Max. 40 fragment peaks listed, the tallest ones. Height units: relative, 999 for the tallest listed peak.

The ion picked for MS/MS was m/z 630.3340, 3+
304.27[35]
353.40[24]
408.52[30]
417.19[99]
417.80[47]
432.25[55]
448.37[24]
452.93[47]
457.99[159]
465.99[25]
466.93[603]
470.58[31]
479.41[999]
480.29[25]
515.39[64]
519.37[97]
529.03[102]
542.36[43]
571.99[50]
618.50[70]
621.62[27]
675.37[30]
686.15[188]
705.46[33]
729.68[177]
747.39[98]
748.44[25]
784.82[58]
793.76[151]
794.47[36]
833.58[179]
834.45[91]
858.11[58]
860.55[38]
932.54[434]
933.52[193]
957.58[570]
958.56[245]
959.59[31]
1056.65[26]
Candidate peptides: {"RVGGATYQVPIEVSQER": "99%"}
Formula: C81H133N25O27
Theoretical neutral mass: 1887.9803 Da
Precursor mass error: -0.1 ppm
Intensity explained: 91%
Measured neutral mass: 1887.980 Da
Order not fixed by the main ion series: R1-T6, E16-R17
What each peak is:
304.27[35] (y2)
353.40[24] (?)
408.52[30] (?)
417.19[99] (b8^2)
417.80[47] (?)
432.25[55] (y3)
448.37[24] (?)
452.93[47] (?)
457.99[159] (b9-H2O^2)
465.99[25] (?)
466.93[603] (b9^2)
470.58[31] (?)
479.41[999] (y8^2)
480.29[25] (?)
515.39[64] (b10^2)
519.37[97] (y4)
529.03[102] (y9^2)
542.36[43] (b6)
571.99[50] (b11^2)
618.50[70] (y5)
621.62[27] (?)
675.37[30] (?)
686.15[188] (b13^2)
705.46[33] (b7)
729.68[177] (b14^2)
747.39[98] (y6)
748.44[25] (y6+i)
784.82[58] (?)
793.76[151] (b15^2)
794.47[36] (?)
833.58[179] (b8)
834.45[91] (b8+i)
858.11[58] (?)
860.55[38] (y7)
932.54[434] (b9)
933.52[193] (b9+i)
957.58[570] (y8)
958.56[245] (y8+i)
959.59[31] (?)
1056.65[26] (y9)

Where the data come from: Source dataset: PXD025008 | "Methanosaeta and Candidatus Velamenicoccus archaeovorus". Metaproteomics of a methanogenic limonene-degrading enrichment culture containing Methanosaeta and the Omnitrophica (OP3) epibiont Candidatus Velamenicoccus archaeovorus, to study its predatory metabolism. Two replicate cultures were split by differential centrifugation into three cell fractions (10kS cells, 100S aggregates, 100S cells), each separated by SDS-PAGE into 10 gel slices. Recorded for this sample: run type: fraction series; organism: Methanosaeta and Candidatus Velamenicoccus archaeovorus (enrichment culture); material: cells; medium: methanogenic medium with limonene as carbon source; extract: 10 000 S pellet (10kS cells); fraction: gel slice 10. Enzyme used for proteolysis: trypsin. Instrument = LTQ Orbitrap Velos; fragmentation = CID. Low-resolution MS/MS; allow 0.5 m/z on fragment masses.